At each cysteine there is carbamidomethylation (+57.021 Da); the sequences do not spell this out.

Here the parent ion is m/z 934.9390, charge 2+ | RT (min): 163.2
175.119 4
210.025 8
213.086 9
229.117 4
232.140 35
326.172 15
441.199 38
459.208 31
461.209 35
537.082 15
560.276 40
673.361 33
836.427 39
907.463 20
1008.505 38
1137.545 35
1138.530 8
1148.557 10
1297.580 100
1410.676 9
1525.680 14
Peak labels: 175.12 [y1], 213.09 [b2-H2O], 229.12 [internal LD], 232.14 [y2], 326.17 [b3-H2O], 441.20 [b4-H2O], 459.21 [b4], 461.21 [y4], 560.28 [y5], 673.36 [y6], 836.43 [y7], 907.46 [y8], 1008.51 [y9], 1137.55 [y10], 1297.58 [y11], 1410.68 [y12], 1525.68 [y13]
Putative IDs:
  ETLDICETAYIVNDGR	very high
Elemental formula: C78H125N21O30S | Error: +0.7 ppm | Intensity explained: 92% | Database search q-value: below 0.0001 | Measured neutral mass: 1867.863 Da | Order not fixed by the main ion series: E1-L3, N13-D14

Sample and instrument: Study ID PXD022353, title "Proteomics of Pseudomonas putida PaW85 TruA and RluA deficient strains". Species of origin: Pseudomonas putida KT2440. Recorded for this sample: strain: PaW85 (KT2440 isogenic); material: whole cells; genotype: wild type; medium: M9 glucose + casamino acids; time: mid-log phase. Cleaved with trypsin. Acquired on LTQ Orbitrap XL.